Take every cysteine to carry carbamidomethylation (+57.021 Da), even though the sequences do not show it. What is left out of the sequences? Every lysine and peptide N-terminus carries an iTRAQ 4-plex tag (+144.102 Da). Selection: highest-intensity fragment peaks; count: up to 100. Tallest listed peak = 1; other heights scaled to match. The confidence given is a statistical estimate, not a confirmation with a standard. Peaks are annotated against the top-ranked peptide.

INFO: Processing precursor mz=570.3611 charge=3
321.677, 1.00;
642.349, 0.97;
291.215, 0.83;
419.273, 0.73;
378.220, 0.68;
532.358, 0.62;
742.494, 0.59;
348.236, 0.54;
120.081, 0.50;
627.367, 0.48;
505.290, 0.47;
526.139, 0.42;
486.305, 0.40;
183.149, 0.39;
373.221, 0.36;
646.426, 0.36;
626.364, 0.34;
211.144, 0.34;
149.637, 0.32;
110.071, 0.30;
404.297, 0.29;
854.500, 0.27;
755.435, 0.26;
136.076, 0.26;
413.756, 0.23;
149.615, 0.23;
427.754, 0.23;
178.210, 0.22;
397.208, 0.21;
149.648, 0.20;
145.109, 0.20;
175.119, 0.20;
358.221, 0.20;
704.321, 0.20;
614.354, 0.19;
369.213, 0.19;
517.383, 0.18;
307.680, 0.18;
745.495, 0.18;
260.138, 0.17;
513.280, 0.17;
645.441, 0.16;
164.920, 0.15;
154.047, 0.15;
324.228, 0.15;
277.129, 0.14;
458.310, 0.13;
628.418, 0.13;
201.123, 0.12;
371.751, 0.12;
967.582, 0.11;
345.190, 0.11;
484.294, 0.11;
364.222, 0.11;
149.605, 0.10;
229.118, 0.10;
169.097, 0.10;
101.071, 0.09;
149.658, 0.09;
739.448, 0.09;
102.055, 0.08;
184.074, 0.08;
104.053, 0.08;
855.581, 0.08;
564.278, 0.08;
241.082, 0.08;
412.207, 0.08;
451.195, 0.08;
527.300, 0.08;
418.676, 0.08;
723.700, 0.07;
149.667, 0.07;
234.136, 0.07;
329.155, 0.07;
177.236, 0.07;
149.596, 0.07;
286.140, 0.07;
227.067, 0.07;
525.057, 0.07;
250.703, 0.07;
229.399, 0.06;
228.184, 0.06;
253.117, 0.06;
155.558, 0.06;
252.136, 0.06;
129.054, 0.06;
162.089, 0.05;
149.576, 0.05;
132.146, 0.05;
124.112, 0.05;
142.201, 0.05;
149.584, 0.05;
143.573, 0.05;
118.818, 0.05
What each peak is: 291.215 = y1 +K, 348.236 = y2 +G, 419.273 = y3 +A, 532.358 = y4 +L, 645.441 = y5 +L, 742.494 = y6 +P, 371.751 = y6²⁺, 855.581 = y7 +L, 358.221 = b2 +NV, 505.290 = b3 +F, 642.349 = b4 +H, 321.677 = b4²⁺, 755.435 = b5 +L, 378.220 = b5²⁺, 854.500 = b6 +V, 427.754 = b6²⁺, 967.582 = b7 +L, 484.294 = b7²⁺, 628.418 = y5-NH3, 369.213 = b5-H2O²⁺, 614.354 = a4, 183.149 = LP-CO internal, 211.144 = LP internal, 324.228 = LPL internal, 110.071 = immonium H, 120.081 = immonium F, 145.109 = whole tag
Proposed peptide: NVFHLVLPLLAGK
Confidence in the match: 99%
Mods: only the fixed ones; Formula: C77[13C]6H137N19[15N]2O17; Calculated mass: 1708.0643 Da; Mass error: -1.7 ppm; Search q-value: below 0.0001; Protein's organism: Mus musculus; Order not shown by the fragments: N1-V2

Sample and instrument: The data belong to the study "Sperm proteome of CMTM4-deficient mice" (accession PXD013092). Sample from Mus musculus. Protein cleavage by trypsin. Data acquired on Q Exactive.